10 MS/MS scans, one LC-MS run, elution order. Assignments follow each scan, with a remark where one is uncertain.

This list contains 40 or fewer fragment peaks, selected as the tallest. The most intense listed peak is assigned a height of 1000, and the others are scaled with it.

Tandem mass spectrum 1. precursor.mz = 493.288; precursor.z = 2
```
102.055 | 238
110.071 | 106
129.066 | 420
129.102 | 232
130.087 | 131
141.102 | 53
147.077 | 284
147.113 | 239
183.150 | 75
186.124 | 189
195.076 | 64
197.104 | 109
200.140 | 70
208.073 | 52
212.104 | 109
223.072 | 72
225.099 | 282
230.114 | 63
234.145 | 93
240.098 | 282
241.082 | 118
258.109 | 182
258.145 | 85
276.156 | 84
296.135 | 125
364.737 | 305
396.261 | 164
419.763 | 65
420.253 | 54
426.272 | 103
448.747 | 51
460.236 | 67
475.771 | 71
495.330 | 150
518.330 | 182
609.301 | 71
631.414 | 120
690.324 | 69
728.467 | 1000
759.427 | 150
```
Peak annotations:
y1	147.113
y2	234.145
y4	518.330
y5	631.414
y6	728.467
y6 2+	364.737
b2	258.109
y1-H2O	129.102
y1-NH3	130.087
y7-H2O 2+	419.763
y7-NH3 2+	420.253
b2-H2O	240.098
b2-NH3	241.082
a1	102.055
a2	230.114
internal PLK[Carbamidomethyl]	396.261
internal PLK[Carbamidomethyl]V	495.330
Putative peptide: EQPLK[Carbamidomethyl]VSK (medium, 75%) / anything else (very low, 25%)

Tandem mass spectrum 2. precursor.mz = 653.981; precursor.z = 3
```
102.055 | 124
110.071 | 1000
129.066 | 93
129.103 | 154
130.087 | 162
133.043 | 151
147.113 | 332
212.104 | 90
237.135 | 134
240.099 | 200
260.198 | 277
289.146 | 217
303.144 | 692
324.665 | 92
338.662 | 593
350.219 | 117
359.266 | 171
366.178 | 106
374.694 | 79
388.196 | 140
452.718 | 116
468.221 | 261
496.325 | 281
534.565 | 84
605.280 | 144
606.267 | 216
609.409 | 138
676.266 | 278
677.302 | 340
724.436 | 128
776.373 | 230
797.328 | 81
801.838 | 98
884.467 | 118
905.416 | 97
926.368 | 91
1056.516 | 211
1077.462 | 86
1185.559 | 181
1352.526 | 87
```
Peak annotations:
y1	147.113
y2	260.198
y3	359.266
y4	496.325
y5	609.409
y6	724.436
y7	884.467
y9	1056.516
y10	1185.559
b4	468.221
b5	605.280
b5 2+	303.144
b6 2+	338.662
b7 2+	388.196
b8 2+	452.718
b12 2+	676.266
y1-H2O	129.103
y1-NH3	130.087
b2-NH3	240.099
internal QT[Dehydrated]	212.104
internal HV	237.135
internal IHV	350.219
internal DIH	366.178
immonium E	102.055
immonium H	110.071
immonium C(cam)	133.043
Putative peptide: QQT[Dehydrated]QHAVEGDC[Carbamidomethyl]DIHVLK (medium, 65%) / QQTQHAVE[Dehydrated]GDC[Carbamidomethyl]DIHVLK (very low, 5%) / anything else (very low, 30%)

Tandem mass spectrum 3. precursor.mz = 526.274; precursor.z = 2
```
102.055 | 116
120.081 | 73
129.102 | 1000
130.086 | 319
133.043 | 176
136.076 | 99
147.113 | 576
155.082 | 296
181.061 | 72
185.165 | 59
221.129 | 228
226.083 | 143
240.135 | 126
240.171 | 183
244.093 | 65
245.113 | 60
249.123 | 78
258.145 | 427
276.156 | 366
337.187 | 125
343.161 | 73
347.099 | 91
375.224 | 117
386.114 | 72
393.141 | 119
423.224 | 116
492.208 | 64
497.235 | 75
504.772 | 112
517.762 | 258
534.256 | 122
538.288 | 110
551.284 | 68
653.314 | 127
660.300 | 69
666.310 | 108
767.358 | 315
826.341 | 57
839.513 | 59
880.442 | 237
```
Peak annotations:
y1	147.113
y2	276.156
y3	375.224
y4	538.288
y5	653.314
y6	767.358
y7	880.442
y1-H2O	129.102
y1-NH3	130.086
y2-H2O	258.145
b4-NH3	497.235
b4-NH3 2+	249.123
b5-NH3	660.300
precursor-NH3 2+	517.762
internal IND	343.161
internal NDY	393.141
internal NDYV	492.208
immonium E	102.055
immonium Y	136.076
Putative peptide: [Carbamyl]-KINDYVEK (fairly high, 90%)
Mods: carbamylation on the N-terminus; Share of listed intensity explained: 65%; Organism: Bos taurus; Residues the ladder does not order: none

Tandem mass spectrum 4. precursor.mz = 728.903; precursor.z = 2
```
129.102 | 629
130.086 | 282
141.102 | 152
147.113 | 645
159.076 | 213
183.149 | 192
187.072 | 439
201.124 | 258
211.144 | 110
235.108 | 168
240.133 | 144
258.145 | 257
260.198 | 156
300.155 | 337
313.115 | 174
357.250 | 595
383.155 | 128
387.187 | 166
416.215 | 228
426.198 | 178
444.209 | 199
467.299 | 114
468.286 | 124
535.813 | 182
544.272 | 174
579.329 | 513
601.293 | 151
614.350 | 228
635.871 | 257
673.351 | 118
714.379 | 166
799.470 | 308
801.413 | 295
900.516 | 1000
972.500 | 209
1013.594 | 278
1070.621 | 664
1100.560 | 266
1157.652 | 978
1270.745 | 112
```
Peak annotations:
y1	147.113
y2	260.198
y3	357.250
y5	614.350
y6	799.470
y7	900.516
y8	1013.594
y9	1070.621
y9 2+	535.813
y10	1157.652
y10 2+	579.329
y11	1270.745
y11 2+	635.871
b2	187.072
b3	300.155
b4	387.187
b5	444.209
b9	972.500
b10	1100.560
y1-H2O	129.102
y1-NH3	130.086
y4-H2O	467.299
y4-NH3	468.286
b5-H2O	426.198
a2	159.076
a5	416.215
internal PL-CO	183.149
internal LS	201.124
internal PL	211.144
internal LSG-H2O	240.133
internal LSG	258.145
internal TK[Carbamidomethyl]EQ	544.272
Putative peptide: ADLSGITK[Carbamidomethyl]EQPLK (medium, 75%) / anything else (very low, 25%)

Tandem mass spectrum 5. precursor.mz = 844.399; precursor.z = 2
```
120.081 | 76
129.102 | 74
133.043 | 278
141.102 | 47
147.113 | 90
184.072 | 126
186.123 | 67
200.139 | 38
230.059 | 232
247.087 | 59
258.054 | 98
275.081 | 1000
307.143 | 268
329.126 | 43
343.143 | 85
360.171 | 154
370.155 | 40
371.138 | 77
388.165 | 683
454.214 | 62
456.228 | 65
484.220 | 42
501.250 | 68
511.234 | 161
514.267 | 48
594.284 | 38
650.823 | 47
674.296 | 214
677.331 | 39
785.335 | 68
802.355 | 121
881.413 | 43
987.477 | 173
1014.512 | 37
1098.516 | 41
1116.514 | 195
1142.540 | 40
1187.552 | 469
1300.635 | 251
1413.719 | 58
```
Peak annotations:
y1	147.113
y2	307.143
y3	454.214
y4	511.234
y5	674.296
y6	802.355
y7	987.477
y8	1116.514
y9	1187.552
y9 2+	594.284
y10	1300.635
y10 2+	650.823
y11	1413.719
b2	275.081
b3	388.165
b4	501.250
b8	1014.512
y1-H2O	129.102
y6-NH3	785.335
b2-NH3	258.054
b3-H2O	370.155
b3-NH3	371.138
b4-NH3	484.220
a1	133.043
a2	247.087
a3	360.171
immonium F	120.081
Putative peptide: C[Carbamidomethyl]NLLAEK[Carbamidomethyl]QYGFC[Carbamidomethyl]K (medium, 75%) / anything else (very low, 25%)

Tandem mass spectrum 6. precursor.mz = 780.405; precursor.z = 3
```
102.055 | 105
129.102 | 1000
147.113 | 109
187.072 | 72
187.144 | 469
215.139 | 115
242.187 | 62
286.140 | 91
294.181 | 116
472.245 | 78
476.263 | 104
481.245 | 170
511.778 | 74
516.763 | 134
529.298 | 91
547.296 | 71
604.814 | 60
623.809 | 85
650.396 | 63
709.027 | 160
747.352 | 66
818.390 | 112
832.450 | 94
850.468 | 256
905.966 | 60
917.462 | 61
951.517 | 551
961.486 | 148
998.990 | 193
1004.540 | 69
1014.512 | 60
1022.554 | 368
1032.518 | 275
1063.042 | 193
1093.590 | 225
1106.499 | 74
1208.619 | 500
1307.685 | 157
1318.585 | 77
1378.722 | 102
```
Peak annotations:
y1	147.113
y2	294.181
y5	650.396
y13	1378.722
y17 2+	905.966
y18 2+	998.990
y19 2+	1063.042
y19 3+	709.027
b2	215.139
b8	961.486
b8 2+	481.245
y1-H2O	129.102
b8-H2O 2+	472.245
b19-H2O 2+	1014.512
a2	187.144
internal AVD	286.140
immonium E	102.055
Putative peptide: TLKWETTTEAVDAATAEKVFK (low, 40%) / anything else (low, 60%)

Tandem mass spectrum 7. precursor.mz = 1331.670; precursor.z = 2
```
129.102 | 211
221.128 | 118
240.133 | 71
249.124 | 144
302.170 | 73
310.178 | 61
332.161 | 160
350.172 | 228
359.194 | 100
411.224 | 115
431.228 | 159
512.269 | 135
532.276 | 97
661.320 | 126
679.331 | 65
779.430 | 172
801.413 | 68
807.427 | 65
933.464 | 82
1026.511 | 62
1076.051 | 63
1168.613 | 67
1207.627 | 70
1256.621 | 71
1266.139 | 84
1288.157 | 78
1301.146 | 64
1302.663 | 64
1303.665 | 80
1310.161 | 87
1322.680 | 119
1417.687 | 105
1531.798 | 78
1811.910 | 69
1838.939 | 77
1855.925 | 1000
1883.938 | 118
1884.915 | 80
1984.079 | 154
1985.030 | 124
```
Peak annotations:
y2	310.178
y3	411.224
y4	512.269
y7	779.430
y12	1302.663
y13	1417.687
y17	1855.925
y22 2+	1207.627
b2	249.124
b3	350.172
b6	679.331
b7	807.427
b17	1883.938
b19 2+	1026.511
b20 2+	1076.051
y1-H2O	129.102
b3-H2O	332.161
b4-H2O	431.228
b5-H2O	532.276
b6-H2O	661.320
b17-H2O 2+	933.464
a2	221.128
precursor-H2O 2+	1322.680
internal TVT	302.170
internal TEK	359.194
y12 M+1	1303.665
Putative peptide: TFTVTEKPEVIDASELTPAVTTYK, carrying a sodium ion in place of a proton (+21.982 Da) at an undetermined site (low, 40%) / anything else (low, 60%)

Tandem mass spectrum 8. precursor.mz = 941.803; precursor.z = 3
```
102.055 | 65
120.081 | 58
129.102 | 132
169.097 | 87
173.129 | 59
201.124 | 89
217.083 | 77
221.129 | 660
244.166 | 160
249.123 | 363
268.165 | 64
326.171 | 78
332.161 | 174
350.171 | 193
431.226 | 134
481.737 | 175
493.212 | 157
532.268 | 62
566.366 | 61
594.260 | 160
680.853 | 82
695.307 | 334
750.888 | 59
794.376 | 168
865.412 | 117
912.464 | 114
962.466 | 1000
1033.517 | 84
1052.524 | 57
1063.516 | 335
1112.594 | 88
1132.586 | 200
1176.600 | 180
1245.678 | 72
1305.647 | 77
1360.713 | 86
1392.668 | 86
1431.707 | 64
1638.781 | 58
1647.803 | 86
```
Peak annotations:
y8	1033.517
y11	1431.707
b6	594.260
b10	1063.516
b10 2+	532.268
b13	1392.668
immonium E	102.055
Putative peptide: HQGPSSLDLQTLN[Deamidated]NRQVSQVC[Carbamidomethyl]RER (low, 50%) / HQGPSSLDLQTLNNRQVSQVC[Carbamidomethyl]RER with an M+1 precursor (very low, 5%) / anything else (low, 45%)

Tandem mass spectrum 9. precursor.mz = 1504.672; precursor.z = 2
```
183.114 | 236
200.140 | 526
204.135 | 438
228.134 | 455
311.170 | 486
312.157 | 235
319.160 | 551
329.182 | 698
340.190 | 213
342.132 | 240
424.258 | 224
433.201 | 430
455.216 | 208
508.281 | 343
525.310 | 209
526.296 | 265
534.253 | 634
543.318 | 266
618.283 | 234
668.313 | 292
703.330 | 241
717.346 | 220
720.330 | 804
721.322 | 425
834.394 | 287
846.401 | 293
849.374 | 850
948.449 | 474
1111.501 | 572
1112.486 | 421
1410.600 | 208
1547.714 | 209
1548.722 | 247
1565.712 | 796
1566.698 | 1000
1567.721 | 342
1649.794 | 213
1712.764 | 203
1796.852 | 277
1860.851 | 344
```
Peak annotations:
y2	204.135
y3	319.160
y4	433.201
y5	534.253
y6	720.330
y7	849.374
y8	948.449
y9	1111.501
y13	1565.712
y14	1712.764
b2	228.134
b3	329.182
b5	543.318
b6	703.330
b7	834.394
y13-H2O	1547.714
b3-H2O	311.170
b3-NH3	312.157
b4-H2O	424.258
b5-H2O	525.310
b5-NH3	526.296
a2	200.140
internal PED	342.132
internal PEDI	455.216
internal PEDIYV	717.346
y13-H2O M+1	1548.722
Putative peptide: QVTLTC[Carbamidomethyl]MVTDFM[Oxidation]PEDIYVEWTNN[Deamidated]GK (fairly high, 90%) / QVTLTC[Carbamidomethyl]M[Oxidation]VTDFMPEDIYVEWTNN[Deamidated]GK (very low, 5%)
Mods: carbamidomethylation on C6, oxidation on M12 and deamidation on N23; Share of listed intensity explained: 69%; Residues the ladder does not order: Q1-V2, L4-T5, V8-F11, P13-I16, G24-K25

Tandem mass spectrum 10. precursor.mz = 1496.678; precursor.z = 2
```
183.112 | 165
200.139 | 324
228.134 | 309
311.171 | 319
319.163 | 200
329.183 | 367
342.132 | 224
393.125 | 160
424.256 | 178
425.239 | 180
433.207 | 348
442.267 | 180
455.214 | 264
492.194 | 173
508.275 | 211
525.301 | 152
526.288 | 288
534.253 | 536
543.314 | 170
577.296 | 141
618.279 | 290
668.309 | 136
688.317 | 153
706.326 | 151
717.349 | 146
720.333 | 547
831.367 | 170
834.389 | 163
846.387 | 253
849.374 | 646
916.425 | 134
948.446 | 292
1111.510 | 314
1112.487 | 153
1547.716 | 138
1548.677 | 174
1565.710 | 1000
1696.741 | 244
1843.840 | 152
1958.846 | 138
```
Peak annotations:
y3	319.163
y4	433.207
y5	534.253
y6	720.333
y7	849.374
y8	948.446
y9	1111.510
y13	1565.710
y14	1696.741
y15	1843.840
y16	1958.846
b2	228.134
b3	329.183
b4	442.267
b5	543.314
b7	834.389
y7-H2O	831.367
y13-H2O	1547.716
y13-NH3	1548.677
b3-H2O	311.171
b4-H2O	424.256
b4-NH3	425.239
b5-H2O	525.301
b5-NH3	526.288
b8-NH3	916.425
a2	200.139
internal PED	342.132
internal TC[Carbamidomethyl]M	393.125
internal PEDI	455.214
internal TC[Carbamidomethyl]MV	492.194
internal PEDIY	618.279
internal PEDIYV	717.349
Putative peptide: QVTLTC[Carbamidomethyl]MVTDFMPEDIYVEWTNN[Deamidated]GK (fairly high, 90%)
Mods: carbamidomethylation on C6 and deamidation on N23; Share of listed intensity explained: 87%; Residues the ladder does not order: Q1-V2, C6-M7, V8-T9, P13-I16, N23-K25

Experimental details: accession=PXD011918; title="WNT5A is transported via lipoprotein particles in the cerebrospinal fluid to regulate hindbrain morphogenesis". Sample species: Rattus norvegicus. Proteomic analysis of co-immunoprecipitated proteins identifies partners of tagged WNT5A in conditioned medium of a choroid plexus-derived cell line. The study asks whether WNT5A travels with lipoprotein particles in the cerebrospinal fluid. Only one run is available, so no contrast is supported. Enzyme: trypsin. Source instrument: LTQ Orbitrap Elite.